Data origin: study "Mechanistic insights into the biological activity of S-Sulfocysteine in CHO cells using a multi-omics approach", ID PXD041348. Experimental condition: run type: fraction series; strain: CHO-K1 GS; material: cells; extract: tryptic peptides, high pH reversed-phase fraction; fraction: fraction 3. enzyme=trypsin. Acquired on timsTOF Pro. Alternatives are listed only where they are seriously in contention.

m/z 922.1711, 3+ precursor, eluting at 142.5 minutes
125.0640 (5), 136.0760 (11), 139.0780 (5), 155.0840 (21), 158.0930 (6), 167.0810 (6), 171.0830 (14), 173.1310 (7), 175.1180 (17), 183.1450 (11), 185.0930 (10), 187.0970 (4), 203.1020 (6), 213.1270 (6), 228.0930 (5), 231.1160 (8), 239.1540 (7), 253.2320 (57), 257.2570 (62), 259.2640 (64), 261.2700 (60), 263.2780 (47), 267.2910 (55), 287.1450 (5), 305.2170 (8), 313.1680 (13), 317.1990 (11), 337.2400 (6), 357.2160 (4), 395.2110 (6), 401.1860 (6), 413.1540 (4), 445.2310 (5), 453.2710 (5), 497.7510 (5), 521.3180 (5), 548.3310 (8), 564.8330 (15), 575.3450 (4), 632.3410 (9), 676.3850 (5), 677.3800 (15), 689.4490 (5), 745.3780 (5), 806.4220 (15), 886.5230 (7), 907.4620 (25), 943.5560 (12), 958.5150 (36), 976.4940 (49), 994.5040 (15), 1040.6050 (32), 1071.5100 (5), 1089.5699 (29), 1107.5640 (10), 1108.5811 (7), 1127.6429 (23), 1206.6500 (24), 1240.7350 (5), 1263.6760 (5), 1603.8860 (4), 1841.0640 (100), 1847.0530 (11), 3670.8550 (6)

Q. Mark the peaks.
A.
y1-NH3 158.0930
y1 175.1180
b3 548.3310
y5 575.3450
b4 677.3800
b5 806.4220
y8 886.5230
b6 907.4620
y9 943.5560
b7-H2O 976.4940
b7 994.5040
y10 1040.6050
b8-H2O 1089.5699
b8 1107.5640
y11 1127.6429
b9 1206.6500
y12 1240.7350
b10 1263.6760

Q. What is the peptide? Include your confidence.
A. (tmtpro)-SGVEETSLVGSSSISPGPLTSLSLR
Estimated confidence: 99%
Lower-ranked matches: none found

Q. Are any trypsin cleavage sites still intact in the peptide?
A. None were missed.

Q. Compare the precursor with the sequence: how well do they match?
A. Computed m/z 922.1682, giving +3.2 ppm error.